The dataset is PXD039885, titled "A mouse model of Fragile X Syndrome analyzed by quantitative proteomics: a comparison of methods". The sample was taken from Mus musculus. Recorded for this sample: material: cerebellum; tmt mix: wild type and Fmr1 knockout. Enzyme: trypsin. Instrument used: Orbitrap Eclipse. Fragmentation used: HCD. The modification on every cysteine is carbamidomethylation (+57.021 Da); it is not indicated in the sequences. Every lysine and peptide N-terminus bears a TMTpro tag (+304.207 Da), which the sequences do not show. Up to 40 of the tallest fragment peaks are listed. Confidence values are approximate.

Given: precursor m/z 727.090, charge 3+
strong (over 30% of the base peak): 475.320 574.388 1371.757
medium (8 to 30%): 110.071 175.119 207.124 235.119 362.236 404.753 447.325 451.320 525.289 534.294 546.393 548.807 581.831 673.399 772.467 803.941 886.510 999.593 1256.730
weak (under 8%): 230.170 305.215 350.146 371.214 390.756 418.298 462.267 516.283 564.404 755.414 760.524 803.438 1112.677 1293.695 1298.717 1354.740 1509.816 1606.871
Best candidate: GLVPHN(deam)GSLINVGSLLQR [0.99]
PTMs: deamidation on N6
Intensity explained: 83%
Protein match: Cell cycle and apoptosis regulator protein 2 (Ccar2, Q8VDP4)
Location: 800-817
Protein's organism: Mus musculus
Order taken from the database: P4-H5, G7-S8, G13-Q17
Assignments: imm(H) at 110.07; y1 at 175.12; PH-CO internal at 207.12; PH internal at 235.12; cleaved tag at 305.22; PHN(deam) internal at 350.15; b1 at 362.24; b5++ at 404.75; a2 at 447.33; b6++ at 462.27; b2 at 475.32; b8-H2O++ at 525.29; b8++ at 534.29; a3 at 546.39; b3 at 574.39; b9-H2O++ at 581.83; y6 at 673.40; y7 at 772.47; y15++ at 803.44; y15++ isotope at 803.94; y8 at 886.51; y9 at 999.59; y10 at 1112.68; y12 at 1256.73; y13-NH3 at 1354.74; y13 at 1371.76